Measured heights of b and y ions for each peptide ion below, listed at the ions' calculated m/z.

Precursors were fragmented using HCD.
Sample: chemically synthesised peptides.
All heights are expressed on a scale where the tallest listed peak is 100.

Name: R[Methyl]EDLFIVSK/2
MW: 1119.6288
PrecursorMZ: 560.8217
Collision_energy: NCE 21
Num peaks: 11
147.113 23 y1
234.145 88 y2
333.213 31 y3
415.194 11 b3
444.253 23 b7^2
487.769 10 b8^2
675.346 23 b5
706.450 28 y6
788.430 73 b6
887.499 100 b7
974.531 51 b8

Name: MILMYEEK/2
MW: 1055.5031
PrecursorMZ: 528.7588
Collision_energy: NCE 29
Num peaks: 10
147.113 2 y1
245.132 37 b2
276.155 9 y2
358.216 6 b3
405.198 6 y3
406.697 2 y6^2
568.261 20 y4
699.302 28 y5
812.386 100 y6
925.470 16 y7

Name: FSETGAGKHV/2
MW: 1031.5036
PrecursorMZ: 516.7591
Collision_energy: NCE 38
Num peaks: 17
118.086 3 y1
235.108 31 b2
255.145 100 y2
256.153 10 y5^2
284.664 4 y6^2
335.188 12 y7^2
364.150 3 b3
383.240 8 y3
399.709 3 y8^2
440.262 21 y4
443.225 10 y9^2
465.198 2 b4
511.299 11 y5
568.320 42 y6
669.368 47 y7
798.410 19 y8
885.442 35 y9

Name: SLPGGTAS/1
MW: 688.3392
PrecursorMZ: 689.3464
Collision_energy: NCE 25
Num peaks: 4
412.219 1 b5
489.230 100 y6
513.267 3 b6
584.304 3 b7

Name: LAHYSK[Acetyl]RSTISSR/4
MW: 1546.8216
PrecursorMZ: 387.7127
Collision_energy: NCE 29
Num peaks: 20
175.095 2 y3^2
175.119 14 y1
185.128 2 b2
262.151 15 y2
322.187 11 b3
349.183 80 y3
403.728 2 y7^2
449.748 4 b7^2
455.241 38 y11^3
462.267 7 y4
478.920 26 y12^3
485.251 3 b4
488.780 5 y8^2
493.264 7 b8^2
532.296 27 y9^2
543.788 12 b9^2
563.315 1 y5
613.828 100 y10^2
650.347 3 y6
682.357 3 y11^2

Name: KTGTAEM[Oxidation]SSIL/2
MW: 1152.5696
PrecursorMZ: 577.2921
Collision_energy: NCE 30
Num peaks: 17
132.102 56 y1
230.150 5 b2
245.186 40 y2
287.171 2 b3
332.218 2 y3
368.171 39 b7^2
388.219 7 b4
411.687 9 b8^2
455.203 16 b9^2
459.256 8 b5
511.745 4 b10^2
566.285 2 y5
588.299 19 b6
735.334 24 b7
822.366 24 b8
909.398 100 b9
1022.482 54 b10

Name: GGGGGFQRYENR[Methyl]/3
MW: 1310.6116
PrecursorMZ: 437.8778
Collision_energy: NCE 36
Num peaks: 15
115.050 72 b2
172.072 17 b3
189.135 26 y1
229.093 2 b4
303.178 48 y2
376.196 21 y5^2
432.220 24 y3
440.225 91 y6^2
513.759 58 y7^2
542.270 86 y8^2
570.781 100 y9^2
595.283 34 y4
599.292 83 y10^2
627.802 6 y11^2
1009.449 7 b10

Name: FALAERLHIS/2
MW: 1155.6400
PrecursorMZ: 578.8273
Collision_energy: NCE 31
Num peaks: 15
110.071 2 imm(H)
219.113 83 b2
313.193 5 y5^2
332.197 38 b3
377.714 9 y6^2
403.234 8 b4
413.233 36 y7^2
469.775 88 y8^2
505.293 38 y9^2
532.277 9 b5
625.378 45 y5
754.421 64 y6
825.458 100 y7
938.542 57 y8
1009.579 12 y9

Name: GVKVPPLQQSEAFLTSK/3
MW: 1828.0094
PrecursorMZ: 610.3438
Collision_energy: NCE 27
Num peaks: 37
147.113 10 y1
157.097 17 b2
234.145 22 y2
241.160 20 b5^2
285.192 15 b3
289.687 78 b6^2
335.193 39 y3
346.229 19 b7^2
384.261 89 b4
410.258 36 b8^2
441.732 3 y8^2
448.277 29 y4
474.287 17 b9^2
481.313 69 b5
505.761 8 y9^2
517.803 12 b10^2
569.791 8 y10^2
578.366 6 b6
582.325 4 b11^2
595.345 35 y5
617.843 4 b12^2
666.382 49 y6
674.859 15 y12^2
691.450 99 b7
723.385 96 y13^2
747.919 2 b14^2
772.920 10 y14^2
795.425 44 y7
798.443 2 b15^2
819.509 29 b8
836.967 20 y15^2
882.457 100 y8
947.567 4 b9
1010.515 62 y9
1138.574 12 y10
1251.658 1 y11
1348.711 2 y12

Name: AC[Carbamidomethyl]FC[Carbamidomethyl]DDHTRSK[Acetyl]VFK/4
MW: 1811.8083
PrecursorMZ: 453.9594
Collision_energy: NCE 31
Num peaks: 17
147.113 21 y1
197.128 1 y3^2
232.075 19 b2
294.181 23 y2
348.870 4 y8^3
387.212 8 y9^3
393.250 2 y3
425.554 2 y10^3
454.272 16 y7^2
478.898 19 y11^3
522.801 35 y8^2
527.921 22 y12^3
580.315 20 y9^2
637.828 55 y10^2
717.843 100 y11^2
791.378 12 y12^2
907.536 6 y7

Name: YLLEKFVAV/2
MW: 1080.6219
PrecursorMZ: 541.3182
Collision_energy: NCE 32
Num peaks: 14
118.086 39 y1
189.123 50 y2
277.155 100 b2
390.239 5 b3
403.245 5 y7^2
435.260 6 y4
563.355 36 y5
647.376 10 b5
692.398 48 y6
794.445 27 b6
805.482 99 y7
893.513 24 b7
918.566 17 y8
964.550 13 b8

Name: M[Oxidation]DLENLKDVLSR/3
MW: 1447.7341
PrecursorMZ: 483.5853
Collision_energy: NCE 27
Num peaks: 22
175.119 6 y1
188.121 3 y3^2
237.655 2 y4^2
262.151 17 y2
263.070 21 b2
359.216 17 y6^2
375.235 44 y3
376.154 10 b3
415.758 9 y7^2
472.780 38 y8^2
474.303 28 y4
488.226 5 b8^2
505.196 3 b4
537.301 100 y9^2
589.330 90 y5
593.843 96 y10^2
619.239 4 b5
651.357 79 y11^2
717.425 16 y6
732.323 5 b6
830.509 3 y7
944.552 4 y8